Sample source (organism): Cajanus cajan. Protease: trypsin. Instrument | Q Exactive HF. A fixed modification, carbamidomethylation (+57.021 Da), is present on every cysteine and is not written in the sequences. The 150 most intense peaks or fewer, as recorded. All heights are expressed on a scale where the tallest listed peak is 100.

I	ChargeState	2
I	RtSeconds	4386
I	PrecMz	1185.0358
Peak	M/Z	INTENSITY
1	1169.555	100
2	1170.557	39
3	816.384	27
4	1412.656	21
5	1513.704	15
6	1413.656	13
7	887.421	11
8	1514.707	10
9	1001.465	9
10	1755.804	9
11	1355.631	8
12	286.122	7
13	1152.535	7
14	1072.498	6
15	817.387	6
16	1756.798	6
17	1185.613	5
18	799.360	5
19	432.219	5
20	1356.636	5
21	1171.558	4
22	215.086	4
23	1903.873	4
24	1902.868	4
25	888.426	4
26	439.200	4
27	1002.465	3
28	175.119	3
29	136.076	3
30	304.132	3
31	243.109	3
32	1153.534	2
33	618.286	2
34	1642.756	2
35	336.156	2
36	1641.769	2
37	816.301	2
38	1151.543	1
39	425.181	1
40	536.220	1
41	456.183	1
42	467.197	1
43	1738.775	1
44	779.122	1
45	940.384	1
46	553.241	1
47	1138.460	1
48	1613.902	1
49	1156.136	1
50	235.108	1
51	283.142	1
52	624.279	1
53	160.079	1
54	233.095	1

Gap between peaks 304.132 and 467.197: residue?
The gap equals 163.065 and corresponds to tyrosine (Y), which has a residue mass of 163.063.

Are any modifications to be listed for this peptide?
No modification to report.

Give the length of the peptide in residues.
It has 21 residues.

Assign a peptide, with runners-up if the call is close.
MTAYFNQTGWPANAPTGEQER
Conf.: confident
Other possibilities: none in contention

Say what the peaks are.
175.119 -> y1+, 432.219 -> y3+, 618.286 -> y5+, 816.384 -> y7+, 887.421 -> y8+, 1001.465 -> y9+, 1072.498 -> y10+, 1169.555 -> y11+, 1355.631 -> y12+, 1412.656 -> y13+, 1513.704 -> y14+, 1641.769 -> y15+, 1755.804 -> y16+, 1902.868 -> y17+, 233.095 -> b2+, 304.132 -> b3+, 467.197 -> b4+, 799.360 -> y7-NH3+, 1151.543 -> y11-H2O+, 1152.535 -> y11-NH3+, 1738.775 -> y16-NH3+, 215.086 -> b2-H2O+, 286.122 -> b3-H2O+, 940.384 -> b8-NH3+, 439.200 -> a4+, 235.108 -> internal-AY, 243.109 -> internal-NQ, 283.142 -> internal-PAN, 336.156 -> internal-TAY, 425.181 -> internal-YFN, 553.241 -> internal-YFNQ, 136.076 -> Imm-Y, 817.387 -> y7+ iso1, 888.426 -> y8+ iso1, 1002.465 -> y9+ iso1, 1153.534 -> y11-NH3+ iso1, 1170.557 -> y11+ iso1, 1171.558 -> y11+ iso2, 1356.636 -> y12+ iso1, 1413.656 -> y13+ iso1, 1514.707 -> y14+ iso1, 1756.798 -> y16+ iso1, 1903.873 -> y17+ iso1

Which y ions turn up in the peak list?
y1, y3, y5, y7, y8, y9, y10, y11, y12, y13, y14, y15, y16 and y17.

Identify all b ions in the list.
b2, b3 and b4.

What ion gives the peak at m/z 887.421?
The peak at m/z 887.421 is the ion y8+, which here means the last 8 residues (APTGEQER), charge 1+.

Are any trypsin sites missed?
No missed cleavages.